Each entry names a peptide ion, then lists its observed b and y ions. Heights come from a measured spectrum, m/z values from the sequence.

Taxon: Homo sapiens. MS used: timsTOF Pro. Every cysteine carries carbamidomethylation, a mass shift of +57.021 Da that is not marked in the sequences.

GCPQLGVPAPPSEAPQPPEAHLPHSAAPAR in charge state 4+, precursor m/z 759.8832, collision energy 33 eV
403.717 [82] y8++
443.171 [42] b4+
572.315 [66] y6+
613.276 [28] b6+
712.345 [24] b7+
725.881 [57] y14++
919.511 [100] y9+
1079.045 [39] y21++
1353.702 [35] y13+
1450.755 [38] y14+

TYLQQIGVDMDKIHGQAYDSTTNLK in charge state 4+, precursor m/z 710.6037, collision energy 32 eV
260.197 [27] y2+
265.118 [73] b2+
374.240 [100] y3+
378.202 [60] b3+
506.261 [49] b4+
634.320 [40] b5+
663.367 [47] y6+
667.820 [63] y12++
724.362 [60] y13++
747.404 [28] b6+
753.387 [58] b13++
778.394 [33] y7+
788.410 [57] y14++
845.923 [50] y15++
914.457 [60] b16++
941.457 [69] y8+
968.957 [74] y17++
1012.495 [46] y9+
1031.507 [24] b18++
1047.002 [56] y19++
1103.544 [43] y20++
1167.573 [43] y21++
1197.575 [44] y11+

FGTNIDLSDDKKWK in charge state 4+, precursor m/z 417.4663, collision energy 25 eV
306.145 [11] b3+
333.192 [74] y2+
420.188 [55] b4+
453.738 [100] y7++
461.287 [57] y3+
510.280 [50] y8++
567.793 [45] y9++
589.382 [31] y4+
704.409 [59] y5+
819.436 [46] y6+
906.468 [47] y7+

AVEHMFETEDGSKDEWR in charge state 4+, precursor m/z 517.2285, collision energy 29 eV
358.165 [24] b6++
361.198 [30] y2+
367.185 [49] y5++
410.701 [57] y6++
437.214 [44] b4+
439.212 [40] y7++
490.241 [35] y3+
496.725 [50] y8++
561.247 [42] y9++
568.255 [36] b5+
605.268 [58] y4+
611.770 [100] y10++
667.272 [38] b12++
676.292 [43] y11++
715.323 [25] b6+
733.363 [45] y5+
749.826 [39] y12++
815.346 [50] y13++
820.395 [40] y6+
877.416 [53] y7+
945.413 [21] b8+
948.397 [31] y15++
992.443 [10] y8+
1222.533 [19] y10+
1333.536 [16] b12+